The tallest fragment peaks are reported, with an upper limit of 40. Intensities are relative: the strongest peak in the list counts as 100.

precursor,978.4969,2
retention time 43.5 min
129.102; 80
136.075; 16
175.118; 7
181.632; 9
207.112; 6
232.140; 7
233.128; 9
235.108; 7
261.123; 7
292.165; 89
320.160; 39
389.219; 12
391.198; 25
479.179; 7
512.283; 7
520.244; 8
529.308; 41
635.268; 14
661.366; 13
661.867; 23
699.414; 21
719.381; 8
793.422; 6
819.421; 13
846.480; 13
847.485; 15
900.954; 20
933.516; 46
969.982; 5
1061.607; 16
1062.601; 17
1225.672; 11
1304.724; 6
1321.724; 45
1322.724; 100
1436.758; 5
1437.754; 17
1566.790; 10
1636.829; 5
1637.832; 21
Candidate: (cam)-VYAEDPYKSFGLPSIGR, 70%
Measured neutral mass: 1954.979 Da
Matched peaks: a1 = 129.102; imm(Y) = 136.075; y1 = 175.118; YA-CO internal = 207.112; y2 = 232.140; PY-CO internal = 233.128; YA internal = 235.108; PY internal = 261.123; a2 = 292.165; b2 = 320.160; PYK internal = 389.219; b3 = 391.198; YAED internal = 479.179; y5-NH3 = 512.283; b4 = 520.244; y5 = 529.308; b5 = 635.268; y12(2+) = 661.366; y7 = 699.414; y8 = 846.480; y9 = 933.516; precursor-NH3(2+) = 969.982; y10 = 1061.607; y10 13C = 1062.601; y12 = 1321.724; y13 = 1436.758; y15 = 1636.829

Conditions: The biological material was derived from Mus musculus. The sample: material: keratinocytes; genotype: Cre-inducible TurboID-MAP3K1 transgenic. Protein digestion was performed with trypsin. Recorded with HCD fragmentation (instrument: Orbitrap Eclipse).